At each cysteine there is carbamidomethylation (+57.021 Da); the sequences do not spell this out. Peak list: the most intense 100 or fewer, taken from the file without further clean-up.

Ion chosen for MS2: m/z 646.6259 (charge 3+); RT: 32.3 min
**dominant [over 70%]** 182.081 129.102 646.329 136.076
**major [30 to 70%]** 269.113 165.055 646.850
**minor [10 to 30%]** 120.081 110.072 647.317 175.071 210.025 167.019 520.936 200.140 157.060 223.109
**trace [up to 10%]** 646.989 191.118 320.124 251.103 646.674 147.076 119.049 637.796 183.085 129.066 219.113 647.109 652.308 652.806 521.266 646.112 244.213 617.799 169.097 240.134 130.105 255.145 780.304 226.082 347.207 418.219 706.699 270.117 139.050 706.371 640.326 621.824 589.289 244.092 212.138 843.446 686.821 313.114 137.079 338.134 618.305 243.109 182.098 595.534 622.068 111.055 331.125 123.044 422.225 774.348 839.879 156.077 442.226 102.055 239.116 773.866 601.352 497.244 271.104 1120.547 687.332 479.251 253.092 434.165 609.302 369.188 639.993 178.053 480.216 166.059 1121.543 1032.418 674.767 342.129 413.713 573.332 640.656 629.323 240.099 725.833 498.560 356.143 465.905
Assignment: FAKPRN(deam)QGGYGGSSSSSSY - 0.70; else FAKPRNQ(deam)GGYGGSSSSSSY - 0.15
Too few site-determining ions to place the modification firmly.
Precursor neutral mass: 1936.856 Da
Peak identities (top candidate):
120.08: Imm-F
136.08: Imm-Y
137.08: Imm-Y iso1
147.08: internal-SS-CO
157.06: internal-SS-H2O
175.07: internal-SS
182.08: y1
183.09: y1 iso1
191.12: a2
200.14: internal-AK
219.11: b2
243.11: internal-QGG
244.09: internal-N(deam)Q
251.10: y2-H2O
269.11: y2
270.12: y2 iso1
338.13: y3-H2O
347.21: b3
356.14: y3
369.19: internal-PRN(deam)
413.71: b7-NH3++
422.23: b7++
442.23: b8-NH3++
479.25: b9++
497.24: internal-PRN(deam)Q
589.29: b11++
617.80: b12++
618.31: b12++ iso1
652.31: b13-H2O++
652.81: b13-NH3++
843.45: b7
1120.55: b10
1121.54: b10 iso1

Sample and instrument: The sample is from Homo sapiens. Experimental condition: material: prefrontal cortex, sarkosyl-insoluble filament extract; clinical group: FTLD-TDP type C; extract: sarkosyl-insoluble, chymotrypsin digest; fraction: 3. Digestion was done with chymotrypsin. For these measurements the instrument was Q Exactive Plus and fragmentation was done by HCD.